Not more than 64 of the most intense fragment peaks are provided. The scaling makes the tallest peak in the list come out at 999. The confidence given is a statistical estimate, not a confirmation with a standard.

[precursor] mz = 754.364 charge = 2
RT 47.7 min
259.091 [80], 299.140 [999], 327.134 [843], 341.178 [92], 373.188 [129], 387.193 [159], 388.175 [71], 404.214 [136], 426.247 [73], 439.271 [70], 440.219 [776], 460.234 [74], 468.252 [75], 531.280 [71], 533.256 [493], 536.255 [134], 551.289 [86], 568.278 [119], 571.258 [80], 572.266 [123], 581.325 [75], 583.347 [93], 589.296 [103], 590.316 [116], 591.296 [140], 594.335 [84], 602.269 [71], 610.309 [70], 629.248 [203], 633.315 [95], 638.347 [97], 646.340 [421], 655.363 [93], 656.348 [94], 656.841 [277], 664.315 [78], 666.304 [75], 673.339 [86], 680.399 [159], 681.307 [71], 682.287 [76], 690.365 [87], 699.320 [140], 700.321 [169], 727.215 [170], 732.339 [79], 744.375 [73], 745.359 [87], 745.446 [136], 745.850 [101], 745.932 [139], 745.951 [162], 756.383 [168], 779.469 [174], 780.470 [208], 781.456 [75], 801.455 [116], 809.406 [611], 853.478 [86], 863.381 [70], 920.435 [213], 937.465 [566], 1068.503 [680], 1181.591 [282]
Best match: YYLMQYIEQEK
Conf.: near certain, 99%
Modifications: none
Matched intensity: 60%
Bond coverage: 7 of 10
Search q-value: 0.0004
Residues the ladder does not order: Q9-K11
Ions assigned: a2 = 299.140 | b2 = 327.134 | internal LMQ = 373.188 | y3 = 404.214 | b3 = 440.219 | y7-H2O 2+ = 460.234 | y4 = 533.256 | internal YLMQ = 536.255 | b4 = 571.258 | y9 2+ = 591.296 | y5 = 646.340 | y10-NH3 2+ = 664.315 | b5-H2O = 681.307 | b5-NH3 = 682.287 | b5 = 699.320 | parent-H2O 2+ = 745.359 | parent-NH3 2+ = 745.850 | y6 = 809.406 | y7-NH3 = 920.435 | y7 = 937.465 | y8 = 1068.503 | y9 = 1181.591

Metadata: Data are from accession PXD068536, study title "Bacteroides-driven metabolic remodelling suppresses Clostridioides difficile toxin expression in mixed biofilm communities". The sample derives from Phocaeicola dorei CL02T00C15. Sample conditions: strain: CL02T00C15; medium: SAB+ broth. Peptides were produced with trypsin as the protease. Spectra from timsTOF Pro.